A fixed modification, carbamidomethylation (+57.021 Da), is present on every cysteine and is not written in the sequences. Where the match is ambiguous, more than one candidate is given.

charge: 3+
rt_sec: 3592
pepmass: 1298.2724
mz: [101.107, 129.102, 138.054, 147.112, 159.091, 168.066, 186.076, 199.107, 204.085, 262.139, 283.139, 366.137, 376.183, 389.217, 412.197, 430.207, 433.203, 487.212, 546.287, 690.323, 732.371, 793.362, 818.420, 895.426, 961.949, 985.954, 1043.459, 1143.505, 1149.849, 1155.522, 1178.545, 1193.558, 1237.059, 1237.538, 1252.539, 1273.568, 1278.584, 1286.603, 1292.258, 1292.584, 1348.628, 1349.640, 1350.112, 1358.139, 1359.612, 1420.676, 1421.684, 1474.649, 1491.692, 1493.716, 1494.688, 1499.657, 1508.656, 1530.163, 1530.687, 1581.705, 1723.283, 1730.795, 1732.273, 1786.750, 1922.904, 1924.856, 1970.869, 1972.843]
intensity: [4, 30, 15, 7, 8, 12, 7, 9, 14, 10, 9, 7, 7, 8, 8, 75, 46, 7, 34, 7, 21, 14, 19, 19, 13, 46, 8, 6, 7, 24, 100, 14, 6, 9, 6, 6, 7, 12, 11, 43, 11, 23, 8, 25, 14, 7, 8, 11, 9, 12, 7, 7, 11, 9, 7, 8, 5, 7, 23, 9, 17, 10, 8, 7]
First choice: KWDPYKQGFGNVATNTDGKNYCGLPGEYWLGNDK, confident
Molecular formula: C175H250N46O54S
Monoisotopic mass: 3891.7951 Da
Error: +0.1 ppm
Cleavages seen: 17 of 33
Protein match: Fibrinogen beta chain (FGB, P02675)
Residues whose order the peaks leave open: K1-D3, P4-Y5, Q7-N11, A13-T16, G18-Y21, G23-L24, P25-E27
Peaks accounted for: 1178.545 (y10), 430.207 (b3), 433.203 (y4), 985.954 (y17 2+), 1292.584 (precursor-NH3 3+), 546.287 (y5), 129.102 (y1-H2O), 1358.139 (b24 2+), 1732.273 (y31 2+), 1349.640 (b24-NH3 2+), 732.371 (y6), 818.420 (b6), 895.426 (y7), 1922.904 (b17), 961.949 (b17 2+), 1286.603 (y23 2+), 1348.628 (y12), 1292.258 (precursor-H2O 3+), 1508.656 (y13), 262.139 (y2), 389.217 (internal PYK), 1970.869 (y17), 412.197 (b3-H2O), 159.091 (Imm-W), 1421.684 (b12 isotope), 1043.459 (y18 2+), 147.112 (y1), 1420.676 (b12), 376.183 (y3), 1730.795 (b30 2+), 690.323 (b5), 1237.059 (y22 2+), 1723.283 (y31-H2O 2+), 101.107 (a1)

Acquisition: The sample under study is from Homo sapiens. Proteins were proteolysed with trypsin. Fragmented using HCD.